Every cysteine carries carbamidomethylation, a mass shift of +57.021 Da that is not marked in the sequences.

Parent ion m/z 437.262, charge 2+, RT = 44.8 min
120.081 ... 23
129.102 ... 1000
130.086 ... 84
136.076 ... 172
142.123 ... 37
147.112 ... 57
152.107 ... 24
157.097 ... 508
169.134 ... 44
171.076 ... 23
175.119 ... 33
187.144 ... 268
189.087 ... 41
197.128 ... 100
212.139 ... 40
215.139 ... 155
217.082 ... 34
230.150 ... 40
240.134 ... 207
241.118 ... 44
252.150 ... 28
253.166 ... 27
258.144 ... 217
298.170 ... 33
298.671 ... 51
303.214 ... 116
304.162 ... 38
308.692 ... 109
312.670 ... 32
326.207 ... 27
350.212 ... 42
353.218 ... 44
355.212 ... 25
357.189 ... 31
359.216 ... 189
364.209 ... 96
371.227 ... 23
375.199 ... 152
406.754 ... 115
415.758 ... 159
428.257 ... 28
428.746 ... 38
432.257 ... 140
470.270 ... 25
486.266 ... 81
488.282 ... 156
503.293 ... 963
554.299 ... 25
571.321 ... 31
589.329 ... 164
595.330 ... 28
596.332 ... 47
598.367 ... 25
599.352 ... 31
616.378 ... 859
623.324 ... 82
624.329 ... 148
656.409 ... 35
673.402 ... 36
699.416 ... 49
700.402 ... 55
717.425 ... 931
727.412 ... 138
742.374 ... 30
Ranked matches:
1) [Carbamyl]-LTLAERK (80%)
2) anything else (20%)
Assigned peaks:
147.11  y_1
303.21  y_2
432.26  y_3
503.29  y_4
252.15  y_4++
616.38  y_5
308.69  y_5++
717.43  y_6
359.22  y_6++
157.10  b_1
258.14  b_2
371.23  b_3
727.41  b_6
364.21  b_6++
130.09  y_1-NH3
486.27  y_4-NH3
598.37  y_5-H2O
599.35  y_5-NH3
699.42  y_6-H2O
700.40  y_6-NH3
350.21  y_6-H2O++
240.13  b_2-H2O
353.22  b_3-H2O
129.10  a_1
230.15  a_2
428.26  prec-H2O++
428.75  prec-NH3++
187.14  int(TL-CO)
197.13  int(TL-H2O)
215.14  int(TL)
357.19  int(AER)
470.27  int(LAER)

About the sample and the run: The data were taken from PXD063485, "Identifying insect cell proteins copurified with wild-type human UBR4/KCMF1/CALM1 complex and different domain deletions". The sample comes from Trichoplusia ni. Conditions of this sample: strain: High Five cells; material: purified recombinant human UBR4/KCMF1/CALM1 complex with copurified insect proteins; extract: HisTrap affinity and size-exclusion purification. The digestion used trypsin. MS/MS on Orbitrap Exploris 480, fragmentation by HCD.